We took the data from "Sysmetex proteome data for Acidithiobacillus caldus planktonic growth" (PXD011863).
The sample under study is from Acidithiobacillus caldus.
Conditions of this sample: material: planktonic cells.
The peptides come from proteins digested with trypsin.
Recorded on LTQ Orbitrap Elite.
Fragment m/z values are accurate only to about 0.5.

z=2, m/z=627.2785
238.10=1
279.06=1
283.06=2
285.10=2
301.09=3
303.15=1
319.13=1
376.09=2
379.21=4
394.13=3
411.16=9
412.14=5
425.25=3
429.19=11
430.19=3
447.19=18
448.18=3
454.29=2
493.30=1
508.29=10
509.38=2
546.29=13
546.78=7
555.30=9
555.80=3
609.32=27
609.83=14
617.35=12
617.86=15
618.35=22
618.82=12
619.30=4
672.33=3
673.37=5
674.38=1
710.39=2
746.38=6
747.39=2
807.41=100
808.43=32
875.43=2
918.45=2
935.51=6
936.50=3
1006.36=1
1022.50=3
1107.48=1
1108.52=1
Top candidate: GSSSQPAMEMTK
Reliability: 0.99
Formula: C49H84N14O20S2 | Backbone bonds with an ion: 8 of 11 | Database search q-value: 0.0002 | Protein: 5-methyltetrahydropteroyltriglutamate--homocysteine methyltransferase (metE, A0A1E7YXM6) | Precursor neutral mass: 1252.542 Da
Interpreted peaks:
301.09 → b4-H2O
319.13 → b4
379.21 → y3
429.19 → b5-H2O
447.19 → b5
448.18 → b5 isotope
508.29 → y4
509.38 → y4 isotope
546.29 → y10-H2O++
555.30 → y10++
618.35 → prec-H2O++
710.39 → y6
746.38 → b8
747.39 → b8 isotope
807.41 → y7
808.43 → y7 isotope
875.43 → b9
918.45 → y8-NH3
935.51 → y8
936.50 → y8 isotope
1022.50 → y9
1107.48 → b11